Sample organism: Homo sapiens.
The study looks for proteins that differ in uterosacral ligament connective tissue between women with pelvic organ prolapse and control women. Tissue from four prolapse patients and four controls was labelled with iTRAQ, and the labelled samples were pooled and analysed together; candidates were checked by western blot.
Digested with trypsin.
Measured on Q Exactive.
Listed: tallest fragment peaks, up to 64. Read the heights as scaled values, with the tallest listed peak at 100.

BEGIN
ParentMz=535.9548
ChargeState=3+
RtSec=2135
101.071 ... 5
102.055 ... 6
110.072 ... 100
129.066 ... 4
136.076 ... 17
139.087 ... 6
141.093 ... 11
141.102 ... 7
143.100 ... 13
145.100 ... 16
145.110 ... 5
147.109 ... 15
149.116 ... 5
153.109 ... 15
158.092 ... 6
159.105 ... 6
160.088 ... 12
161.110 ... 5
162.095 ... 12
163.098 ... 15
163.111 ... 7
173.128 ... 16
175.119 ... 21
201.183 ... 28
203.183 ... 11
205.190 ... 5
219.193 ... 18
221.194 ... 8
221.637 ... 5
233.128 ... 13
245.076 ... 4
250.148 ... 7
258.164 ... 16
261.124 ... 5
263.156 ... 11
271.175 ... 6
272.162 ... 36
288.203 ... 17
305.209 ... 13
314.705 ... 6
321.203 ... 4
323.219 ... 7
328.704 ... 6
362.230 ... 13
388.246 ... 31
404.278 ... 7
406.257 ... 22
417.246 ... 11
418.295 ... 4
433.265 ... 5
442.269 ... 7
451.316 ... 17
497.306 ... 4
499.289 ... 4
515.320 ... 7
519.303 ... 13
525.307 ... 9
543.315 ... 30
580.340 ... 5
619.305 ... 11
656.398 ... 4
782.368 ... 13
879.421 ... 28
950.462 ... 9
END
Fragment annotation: 102.06 -> imm E; 110.07 -> imm H; 136.08 -> imm Y; 158.09 -> y1-NH3; 175.12 -> y1; 233.13 -> PY-CO internal; 245.08 -> DE internal; 261.12 -> PY internal; 263.16 -> b2-H2O²⁺; 271.18 -> y2-NH3; 272.16 -> b2²⁺; 288.20 -> y2; 328.70 -> b3²⁺; 406.26 -> b1; 417.25 -> y3; 515.32 -> a2; 525.31 -> b2-H2O; 543.32 -> b2; 619.31 -> y5; 656.40 -> b3; 782.37 -> y6; 879.42 -> y7; 950.46 -> y8
Likeliest peptide: (+304.21)-THLAPYSDELR (very high, 99%)
Modifications: an iTRAQ 8-plex tag on the N-terminus | Elemental formula: C64[13C]7H112N19[15N]O22 | Calculated mass: 1604.8465 Da | Mass error: -2.5 ppm | Share of listed intensity explained: 49% | Bonds covered: 9 of 10 | Protein: Apolipoprotein A-I (APOA1, P02647) | Residues: 185-195 | Precursor neutral mass: 1604.843 Da | Order not fixed by the main ion series: S7-D8